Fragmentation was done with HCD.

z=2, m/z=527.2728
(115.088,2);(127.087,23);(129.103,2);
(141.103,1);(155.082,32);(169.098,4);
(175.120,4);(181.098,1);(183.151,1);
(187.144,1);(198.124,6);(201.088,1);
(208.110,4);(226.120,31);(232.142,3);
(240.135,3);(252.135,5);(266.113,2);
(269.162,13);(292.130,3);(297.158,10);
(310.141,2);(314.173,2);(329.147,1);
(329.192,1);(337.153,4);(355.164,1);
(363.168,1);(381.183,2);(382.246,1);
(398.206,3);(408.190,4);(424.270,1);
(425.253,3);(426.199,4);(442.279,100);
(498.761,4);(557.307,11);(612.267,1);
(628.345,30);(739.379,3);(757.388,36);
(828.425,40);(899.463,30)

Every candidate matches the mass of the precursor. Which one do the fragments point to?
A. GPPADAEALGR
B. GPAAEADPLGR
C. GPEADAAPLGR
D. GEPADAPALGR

The answer is B, GPAAEADPLGR.

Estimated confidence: almost certain
Peak annotations: 127.087 is a2; 141.103 is int PA-CO; 155.082 is b2; 169.098 is int PA; 175.120 is y1; 198.124 is a3; 201.088 is int AE; 208.110 is b3-H2O; 226.120 is b3; 232.142 is y2; 240.135 is int PAA; 269.162 is a4; 297.158 is b4; 398.206 is a5; 408.190 is b5-H2O; 424.270 is y4-H2O; 425.253 is y4-NH3; 426.199 is b5; 442.279 is y4; 498.761 is y10 2+; 557.307 is y5; 612.267 is b7; 628.345 is y6; 739.379 is y7-H2O; 757.388 is y7; 828.425 is y8; 899.463 is y9